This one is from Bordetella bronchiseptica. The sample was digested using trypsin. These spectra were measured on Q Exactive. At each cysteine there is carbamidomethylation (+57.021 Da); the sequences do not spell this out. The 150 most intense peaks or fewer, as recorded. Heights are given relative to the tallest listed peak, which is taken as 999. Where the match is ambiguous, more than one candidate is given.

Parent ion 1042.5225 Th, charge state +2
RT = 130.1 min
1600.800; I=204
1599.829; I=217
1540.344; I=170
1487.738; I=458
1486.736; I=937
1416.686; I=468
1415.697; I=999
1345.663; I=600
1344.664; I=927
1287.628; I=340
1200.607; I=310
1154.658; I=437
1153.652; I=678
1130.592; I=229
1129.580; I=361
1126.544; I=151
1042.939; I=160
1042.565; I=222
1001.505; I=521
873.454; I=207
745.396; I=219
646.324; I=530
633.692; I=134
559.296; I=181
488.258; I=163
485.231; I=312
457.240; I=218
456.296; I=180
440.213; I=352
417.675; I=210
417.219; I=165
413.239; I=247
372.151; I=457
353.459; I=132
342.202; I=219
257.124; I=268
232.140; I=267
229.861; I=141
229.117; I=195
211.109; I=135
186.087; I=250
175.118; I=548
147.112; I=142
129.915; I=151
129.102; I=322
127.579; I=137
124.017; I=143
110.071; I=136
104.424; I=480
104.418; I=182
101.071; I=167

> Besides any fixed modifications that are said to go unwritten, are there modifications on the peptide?
No, there is none to report.

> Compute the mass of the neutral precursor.
2083.030 Da, obtained as 2 × (m/z − 1.00728).

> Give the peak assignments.
175.118 y(1) +R; 232.140 y(2) +G; 417.219 y(4) +NA; 488.258 y(5) +A; 559.296 y(6) +A; 646.324 y(7) +S; 745.396 y(8) +V; 873.454 y(9) +Q; 1001.505 y(11) +GA; 1129.580 y(12) +Q; 1200.607 y(13) +A; 1287.628 y(14) +S; 1344.664 y(15) +G; 1415.697 y(16) +A; 1486.736 y(17) +A; 1599.829 y(18) +L; 257.124 b(3) +AGQ; 372.151 b(4) +D; 485.231 b(5) +L; 101.071 a(2); 457.240 a(5); 186.087 int. GQ; 229.117 int. DL; 342.202 int. DLL; 413.239 int. DLLA; 1130.592 y(12)+i; 1345.663 y(15)+i; 1487.738 y(17)+i

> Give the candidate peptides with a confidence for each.
* AGQDLLAAGSAQGAQVSAANAGR (confidence 99%)

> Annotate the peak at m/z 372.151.
At m/z 372.151: b(4), corresponding to the first 4 residues (AGQD), charge 1+.

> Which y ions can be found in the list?
y1, y2, y4, y5, y6, y7, y8, y9, y11, y12, y13, y14, y15, y16, y17 and y18.

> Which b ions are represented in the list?
b3, b4 and b5.